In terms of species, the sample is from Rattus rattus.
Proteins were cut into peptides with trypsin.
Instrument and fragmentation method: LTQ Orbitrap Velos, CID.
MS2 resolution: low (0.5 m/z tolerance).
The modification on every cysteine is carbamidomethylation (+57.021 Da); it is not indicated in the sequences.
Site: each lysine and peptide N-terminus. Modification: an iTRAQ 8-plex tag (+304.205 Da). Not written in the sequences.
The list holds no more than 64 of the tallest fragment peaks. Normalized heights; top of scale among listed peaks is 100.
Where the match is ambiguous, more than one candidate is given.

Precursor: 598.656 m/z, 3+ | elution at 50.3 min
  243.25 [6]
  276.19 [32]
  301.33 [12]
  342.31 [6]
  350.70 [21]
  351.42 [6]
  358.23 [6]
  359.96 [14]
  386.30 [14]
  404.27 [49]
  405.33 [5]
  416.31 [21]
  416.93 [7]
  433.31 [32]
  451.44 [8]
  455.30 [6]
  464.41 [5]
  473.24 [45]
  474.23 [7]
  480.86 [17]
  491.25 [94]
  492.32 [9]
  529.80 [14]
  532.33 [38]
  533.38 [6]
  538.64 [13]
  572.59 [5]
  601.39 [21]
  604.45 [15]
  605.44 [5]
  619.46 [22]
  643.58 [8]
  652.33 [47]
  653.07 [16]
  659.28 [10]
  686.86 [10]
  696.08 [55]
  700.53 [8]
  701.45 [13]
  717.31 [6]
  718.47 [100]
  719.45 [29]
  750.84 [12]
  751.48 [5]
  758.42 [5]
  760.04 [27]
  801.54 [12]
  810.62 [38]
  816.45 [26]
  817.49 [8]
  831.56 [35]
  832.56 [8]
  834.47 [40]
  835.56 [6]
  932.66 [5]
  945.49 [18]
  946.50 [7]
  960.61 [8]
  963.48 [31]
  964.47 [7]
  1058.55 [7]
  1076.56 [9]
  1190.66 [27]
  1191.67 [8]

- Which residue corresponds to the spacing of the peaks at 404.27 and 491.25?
  gap=86.98; residue=serine (S); residue mass=87.03

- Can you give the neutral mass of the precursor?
  By the relation M = (m/z − 1.00728) × 3, M is 1792.946 Da.

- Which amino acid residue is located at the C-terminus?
  Arginine, R.

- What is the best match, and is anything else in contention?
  {"QVSVLEDDLSQTR": "99%"}

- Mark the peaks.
  718.47 [b4]; 491.25 [y4]; 696.08 [b10^2]; 404.27 [y3]; 652.33 [b9^2]; 473.24 [y4-H2O or y8-H2O^2]; 834.47 [y7]; 532.33 [b2]; 810.62 [b12^2]; 831.56 [b5]; 433.31 [b1]; 276.19 [y2]; 963.48 [y8]; 1190.66 [b8]; 760.04 [b11^2]; 816.45 [y7-H2O]; 619.46 [b3]; 416.31 [b5^2]; 601.39 [b3-H2O]; 945.49 [y8-H2O]; 480.86 [b6^2]; 604.45 [y5]; 386.30 [y3-H2O]; 359.96 [b4^2 or y6^2]; 538.64 [b7^2 or y9^2]; 701.45 [b4-NH3]; 750.84 [b11-H2O^2]; 801.54 [b12-H2O^2]; 686.86 [b10-H2O^2]; 492.32 [y4 M+1]; 1076.56 [y9]; 960.61 [b6]; 1191.67 [b8 M+1]; 700.53 [b4-H2O]; 832.56 [b5 M+1]; 643.58 [b9-H2O^2]; 817.49 [y7-H2O M+1]; 964.47 [y8 M+1]; 533.38 [b2 M+1]; 835.56 [y7 M+1]; 605.44 [y5 M+1]

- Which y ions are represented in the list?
  y2, y3, y4, y5, y7, y8 and y9.

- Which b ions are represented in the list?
  b1, b2, b3, b4, b5, b6, b8, b9, b10, b11 and b12.